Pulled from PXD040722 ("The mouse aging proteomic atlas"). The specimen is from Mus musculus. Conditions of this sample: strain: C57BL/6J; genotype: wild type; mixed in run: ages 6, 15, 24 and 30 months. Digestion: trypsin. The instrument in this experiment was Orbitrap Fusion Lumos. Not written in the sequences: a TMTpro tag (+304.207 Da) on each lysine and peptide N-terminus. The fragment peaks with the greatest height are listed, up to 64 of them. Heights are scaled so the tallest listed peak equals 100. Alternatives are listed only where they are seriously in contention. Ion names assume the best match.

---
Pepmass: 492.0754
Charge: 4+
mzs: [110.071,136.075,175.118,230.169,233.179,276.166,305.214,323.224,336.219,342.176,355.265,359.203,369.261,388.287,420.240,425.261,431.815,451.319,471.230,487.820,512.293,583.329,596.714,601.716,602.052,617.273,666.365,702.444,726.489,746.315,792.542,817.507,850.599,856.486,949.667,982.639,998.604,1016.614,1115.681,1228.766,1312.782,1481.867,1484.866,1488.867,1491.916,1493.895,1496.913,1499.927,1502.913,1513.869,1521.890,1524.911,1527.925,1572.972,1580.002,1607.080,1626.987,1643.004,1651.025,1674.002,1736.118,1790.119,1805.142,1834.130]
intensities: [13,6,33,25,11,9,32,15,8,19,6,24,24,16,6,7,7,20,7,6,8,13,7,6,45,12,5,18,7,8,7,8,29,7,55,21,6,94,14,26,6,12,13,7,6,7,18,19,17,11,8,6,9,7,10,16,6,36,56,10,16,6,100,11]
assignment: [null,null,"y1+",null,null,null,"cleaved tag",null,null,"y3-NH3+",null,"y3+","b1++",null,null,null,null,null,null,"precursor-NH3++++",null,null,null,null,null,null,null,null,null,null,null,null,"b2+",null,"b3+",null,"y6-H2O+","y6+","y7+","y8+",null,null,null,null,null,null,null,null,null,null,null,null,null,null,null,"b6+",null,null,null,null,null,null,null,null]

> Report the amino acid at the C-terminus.
Arginine (R).

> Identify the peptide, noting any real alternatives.
KIVPQKPSR (firm, 98%)

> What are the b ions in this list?
b1, b2, b3 and b6.

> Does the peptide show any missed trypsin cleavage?
1 skipped, after K1.

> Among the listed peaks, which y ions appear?
y1, y3, y6, y7 and y8.